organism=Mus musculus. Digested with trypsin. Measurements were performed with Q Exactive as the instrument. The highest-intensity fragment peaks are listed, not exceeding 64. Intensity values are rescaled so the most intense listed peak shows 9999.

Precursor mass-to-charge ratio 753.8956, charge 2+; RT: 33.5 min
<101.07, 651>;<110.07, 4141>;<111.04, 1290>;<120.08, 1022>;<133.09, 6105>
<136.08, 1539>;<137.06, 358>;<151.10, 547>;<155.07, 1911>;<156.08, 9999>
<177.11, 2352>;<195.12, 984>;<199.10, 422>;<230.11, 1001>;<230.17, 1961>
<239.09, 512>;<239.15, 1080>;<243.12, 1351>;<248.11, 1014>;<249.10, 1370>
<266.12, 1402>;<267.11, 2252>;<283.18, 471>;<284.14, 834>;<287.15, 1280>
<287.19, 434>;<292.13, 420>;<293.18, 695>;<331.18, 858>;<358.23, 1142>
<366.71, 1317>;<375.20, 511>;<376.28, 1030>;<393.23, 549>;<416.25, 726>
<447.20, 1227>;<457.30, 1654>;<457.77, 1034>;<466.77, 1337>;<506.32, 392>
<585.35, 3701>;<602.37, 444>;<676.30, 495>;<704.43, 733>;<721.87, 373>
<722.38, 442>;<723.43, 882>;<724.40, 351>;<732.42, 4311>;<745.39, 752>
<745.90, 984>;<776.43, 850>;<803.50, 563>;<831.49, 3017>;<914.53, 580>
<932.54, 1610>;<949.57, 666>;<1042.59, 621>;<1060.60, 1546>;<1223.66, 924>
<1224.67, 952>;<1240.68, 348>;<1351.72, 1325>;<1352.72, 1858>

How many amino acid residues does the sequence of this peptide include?
The peptide has 11 residues.

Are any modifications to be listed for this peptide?
Modified: yes (a TMT 6/10/11-plex tag on the N-terminus).

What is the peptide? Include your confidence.
(tmt)-GAVQFVTQYQH
Match probability: 99%

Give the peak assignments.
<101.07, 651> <immonium Q>;<110.07, 4141> <immonium H>;<111.04, 1290> <?>;<120.08, 1022> <immonium F>;<133.09, 6105> <?>
<136.08, 1539> <immonium Y>;<137.06, 358> <?>;<151.10, 547> <?>;<155.07, 1911> <?>;<156.08, 9999> <y1>
<177.11, 2352> <?>;<195.12, 984> <?>;<199.10, 422> <?>;<230.11, 1001> <internal TQ>;<230.17, 1961> <tag ion>
<239.09, 512> <?>;<239.15, 1080> <?>;<243.12, 1351> <?>;<248.11, 1014> <?>;<249.10, 1370> <?>
<266.12, 1402> <y2-H2O>;<267.11, 2252> <y2-NH3>;<283.18, 471> <?>;<284.14, 834> <y2>;<287.15, 1280> <?>
<287.19, 434> <b1>;<292.13, 420> <internal QY>;<293.18, 695> <?>;<331.18, 858> <?>;<358.23, 1142> <b2>
<366.71, 1317> <?>;<375.20, 511> <internal VQF>;<376.28, 1030> <?>;<393.23, 549> <?>;<416.25, 726> <?>
<447.20, 1227> <y3>;<457.30, 1654> <b3>;<457.77, 1034> <?>;<466.77, 1337> <?>;<506.32, 392> <?>
<585.35, 3701> <b4>;<602.37, 444> <?>;<676.30, 495> <y5>;<704.43, 733> <a5>;<721.87, 373> <?>
<722.38, 442> <?>;<723.43, 882> <?>;<724.40, 351> <?>;<732.42, 4311> <b5>;<745.39, 752> <?>
<745.90, 984> <?>;<776.43, 850> <?>;<803.50, 563> <a6>;<831.49, 3017> <b6>;<914.53, 580> <b7-H2O>
<932.54, 1610> <b7>;<949.57, 666> <?>;<1042.59, 621> <b8-H2O>;<1060.60, 1546> <b8>;<1223.66, 924> <b9>
<1224.67, 952> <b9 isotope>;<1240.68, 348> <?>;<1351.72, 1325> <b10>;<1352.72, 1858> <b10 isotope>

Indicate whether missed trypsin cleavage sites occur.
None.

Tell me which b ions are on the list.
b1, b2, b3, b4, b5, b6, b7, b8, b9 and b10.

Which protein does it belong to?
Protein transport protein Sec23A (Sec23a, Q01405), residues 477 to 487.